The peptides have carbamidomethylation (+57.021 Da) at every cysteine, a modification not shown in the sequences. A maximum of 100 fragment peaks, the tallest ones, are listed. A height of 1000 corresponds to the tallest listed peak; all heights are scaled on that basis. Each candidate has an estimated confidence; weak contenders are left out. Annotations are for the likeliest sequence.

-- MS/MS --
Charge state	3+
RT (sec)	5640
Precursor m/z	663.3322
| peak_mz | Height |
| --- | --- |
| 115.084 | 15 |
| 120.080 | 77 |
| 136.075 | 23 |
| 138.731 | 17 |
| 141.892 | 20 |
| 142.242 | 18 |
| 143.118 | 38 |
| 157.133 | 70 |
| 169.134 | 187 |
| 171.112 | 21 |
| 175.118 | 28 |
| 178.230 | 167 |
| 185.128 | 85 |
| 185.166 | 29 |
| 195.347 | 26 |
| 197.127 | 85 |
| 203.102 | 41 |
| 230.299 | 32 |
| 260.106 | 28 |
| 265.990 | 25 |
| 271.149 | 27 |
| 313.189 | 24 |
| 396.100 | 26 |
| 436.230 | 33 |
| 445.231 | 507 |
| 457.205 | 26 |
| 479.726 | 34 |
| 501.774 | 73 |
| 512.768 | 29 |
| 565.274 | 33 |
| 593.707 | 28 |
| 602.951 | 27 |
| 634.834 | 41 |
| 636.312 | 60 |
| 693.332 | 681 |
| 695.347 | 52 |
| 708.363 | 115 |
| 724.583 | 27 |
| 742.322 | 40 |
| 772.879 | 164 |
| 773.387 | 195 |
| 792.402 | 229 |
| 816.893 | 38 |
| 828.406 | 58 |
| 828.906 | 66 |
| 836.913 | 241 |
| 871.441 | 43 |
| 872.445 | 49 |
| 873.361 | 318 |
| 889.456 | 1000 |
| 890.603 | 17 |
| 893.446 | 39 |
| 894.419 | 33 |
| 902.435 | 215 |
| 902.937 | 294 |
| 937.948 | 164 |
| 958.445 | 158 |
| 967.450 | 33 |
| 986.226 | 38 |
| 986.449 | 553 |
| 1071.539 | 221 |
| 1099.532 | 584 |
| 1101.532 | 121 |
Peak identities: 175.118 [y1]; 436.230 [y3]; 565.274 [y4]; 636.312 [y5]; 693.332 [y6]; 792.402 [y7]; 889.456 [y8]; 445.231 [y8(2+)]; 501.774 [y9(2+)]; 772.879 [y13(2+)]; 836.913 [y14(2+)]; 902.435 [y15(2+)]; 937.948 [y16(2+)]; 185.128 [b2]; 742.322 [b6]; 873.361 [b7]; 986.449 [b8]; 1099.532 [b9]; 871.441 [y8-H2O]; 828.406 [y14-NH3(2+)]; 157.133 [a2]; 1071.539 [a9]; 169.134 [internal PV-CO]; 197.127 [internal PV]; 260.106 [internal MQ]; 120.080 [imm. F]; 773.387 [y13(2+) M+1]; 828.906 [y14-NH3(2+) M+1]; 902.937 [y15(2+) M+1]
Peptide candidates:
1) LAMQEFMILPVGAENFR plus a sodium ion in place of a proton (+21.982 Da), site not determined: 0.90
Neutral mass: 1986.975 Da

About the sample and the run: Digestion: trypsin. These are HCD spectra acquired on Orbitrap Fusion Lumos.